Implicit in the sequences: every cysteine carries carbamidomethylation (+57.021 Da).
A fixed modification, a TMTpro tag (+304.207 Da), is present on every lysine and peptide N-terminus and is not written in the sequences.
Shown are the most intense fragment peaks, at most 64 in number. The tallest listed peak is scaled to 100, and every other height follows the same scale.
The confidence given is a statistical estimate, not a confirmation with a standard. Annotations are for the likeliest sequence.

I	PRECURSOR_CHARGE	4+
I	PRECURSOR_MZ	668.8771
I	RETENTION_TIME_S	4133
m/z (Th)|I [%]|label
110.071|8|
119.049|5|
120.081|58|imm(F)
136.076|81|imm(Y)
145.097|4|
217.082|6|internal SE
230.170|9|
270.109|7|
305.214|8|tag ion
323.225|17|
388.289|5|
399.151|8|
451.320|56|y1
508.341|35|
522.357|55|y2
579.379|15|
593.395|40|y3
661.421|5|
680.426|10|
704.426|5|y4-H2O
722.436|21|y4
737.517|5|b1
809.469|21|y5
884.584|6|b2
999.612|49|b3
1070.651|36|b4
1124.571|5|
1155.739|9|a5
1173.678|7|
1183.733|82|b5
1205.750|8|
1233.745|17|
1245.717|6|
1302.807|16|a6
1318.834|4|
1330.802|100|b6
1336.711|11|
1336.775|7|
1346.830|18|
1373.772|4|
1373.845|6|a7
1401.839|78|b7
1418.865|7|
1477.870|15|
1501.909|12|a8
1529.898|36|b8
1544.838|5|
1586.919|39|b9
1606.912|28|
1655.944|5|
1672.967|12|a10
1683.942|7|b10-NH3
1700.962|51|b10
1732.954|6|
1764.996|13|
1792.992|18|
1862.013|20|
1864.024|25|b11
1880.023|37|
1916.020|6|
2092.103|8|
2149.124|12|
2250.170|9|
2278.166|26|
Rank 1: KFN(+0.98)ALFAQGNYSEAAK (prob. 99%)
Modified residues: deamidation on N3
Elemental formula: C104[13C]21H193N23[15N]6O34
Calculated mass: 2671.4791 Da
Explained intensity: 68%
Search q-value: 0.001
Species: Rattus norvegicus
Order not fixed by the main ion series: none

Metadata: Sample organism: Rattus norvegicus. Recorded for this sample: material: hippocampus; time: young adult (8 weeks old at start); tmt mix: ethanol gavage and water gavage rats; fraction: 13. Proteins were subjected to digestion with trypsin. MS instrument: Q Exactive HF.